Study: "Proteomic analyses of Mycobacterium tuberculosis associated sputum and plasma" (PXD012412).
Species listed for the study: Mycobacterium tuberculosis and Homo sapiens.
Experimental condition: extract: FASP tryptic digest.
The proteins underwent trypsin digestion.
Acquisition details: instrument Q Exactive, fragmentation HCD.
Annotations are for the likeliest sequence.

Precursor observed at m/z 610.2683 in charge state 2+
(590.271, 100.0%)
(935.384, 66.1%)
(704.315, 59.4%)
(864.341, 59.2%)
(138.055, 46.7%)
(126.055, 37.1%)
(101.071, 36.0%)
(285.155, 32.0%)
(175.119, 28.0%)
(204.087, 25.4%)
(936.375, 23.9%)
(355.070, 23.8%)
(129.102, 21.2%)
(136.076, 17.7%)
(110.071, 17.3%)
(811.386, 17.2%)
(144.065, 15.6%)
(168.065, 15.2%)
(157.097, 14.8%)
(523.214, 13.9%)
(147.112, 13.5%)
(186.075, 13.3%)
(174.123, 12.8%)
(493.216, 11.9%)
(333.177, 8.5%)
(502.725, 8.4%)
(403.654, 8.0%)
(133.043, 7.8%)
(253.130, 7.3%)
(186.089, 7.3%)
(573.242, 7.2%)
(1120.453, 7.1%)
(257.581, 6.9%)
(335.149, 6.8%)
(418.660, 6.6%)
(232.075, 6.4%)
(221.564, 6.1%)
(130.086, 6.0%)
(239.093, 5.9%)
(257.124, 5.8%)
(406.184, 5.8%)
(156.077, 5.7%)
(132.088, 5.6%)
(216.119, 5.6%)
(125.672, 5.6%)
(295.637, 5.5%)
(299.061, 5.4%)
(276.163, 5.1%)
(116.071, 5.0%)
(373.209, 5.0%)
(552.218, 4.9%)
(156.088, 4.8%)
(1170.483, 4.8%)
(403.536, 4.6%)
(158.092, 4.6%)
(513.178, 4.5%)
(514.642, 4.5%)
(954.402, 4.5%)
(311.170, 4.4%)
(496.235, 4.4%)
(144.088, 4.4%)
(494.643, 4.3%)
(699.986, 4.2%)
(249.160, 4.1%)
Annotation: 175.12 y1, 335.15 y2, 406.18 y3, 493.22 y4, 590.27 y5, 295.64 y5²⁺, 704.32 y6, 864.34 y7, 935.38 y8, 1120.45 y10, 157.10 b2, 285.16 b3, 158.09 y1-NH3, 573.24 y5-NH3, 523.21 y9-H2O²⁺, 552.22 y10-NH3²⁺, 129.10 a2, 186.09 int. GQ, 232.08 int. AC[Carbamidomethyl], 257.12 int. GQA, 101.07 imm Q, 133.04 imm C(cam)
First choice: VGQAC[Carbamidomethyl]NPSAC[Carbamidomethyl]R
Confidence: confident, 99%
Other candidates: none
Chemical formula: C46H78N18O17S2
Backbone bonds with an ion: 10 of 10
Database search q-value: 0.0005
From protein: Filamin-A (FLNA, P21333)
Neutral mass: 1218.522 Da
Termini: one end was not made by the enzyme
Stretches of unproven order: none